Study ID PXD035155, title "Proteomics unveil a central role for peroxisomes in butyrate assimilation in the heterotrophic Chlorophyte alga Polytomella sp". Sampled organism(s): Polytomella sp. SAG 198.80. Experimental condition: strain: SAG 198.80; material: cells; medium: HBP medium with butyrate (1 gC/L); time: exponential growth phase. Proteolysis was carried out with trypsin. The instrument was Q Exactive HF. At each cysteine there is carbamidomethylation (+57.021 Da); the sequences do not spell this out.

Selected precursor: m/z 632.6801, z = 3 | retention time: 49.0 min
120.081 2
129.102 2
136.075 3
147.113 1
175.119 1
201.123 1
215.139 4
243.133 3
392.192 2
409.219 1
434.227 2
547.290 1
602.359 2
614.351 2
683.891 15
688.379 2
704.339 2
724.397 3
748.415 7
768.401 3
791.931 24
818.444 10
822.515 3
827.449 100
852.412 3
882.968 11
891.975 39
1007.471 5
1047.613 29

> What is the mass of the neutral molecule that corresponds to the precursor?
1895.018 Da, where the mass equals 3 times (m/z − 1.00728).

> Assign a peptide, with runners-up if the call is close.
1. LEASEYRPLLTTLFSR [99%]

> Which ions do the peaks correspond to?
y(1) at 175.119, y(3) at 409.219, y(6) at 724.397, y(9) at 1047.613, y(10)++ at 602.359, y(11)++ at 683.891, y(12)++ at 748.415, y(13)++ at 791.931, y(14)++ at 827.449, y(15)++ at 891.975, b(2) at 243.133, y(3)-NH3 at 392.192, y(14)-H2O++ at 818.444, y(15)-H2O++ at 882.968, a(2) at 215.139, imm F at 120.081, imm Y at 136.075

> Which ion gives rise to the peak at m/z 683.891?
The peak at m/z 683.891 is y(11)++: the last 11 residues (YRPLLTTLFSR), charge 2+.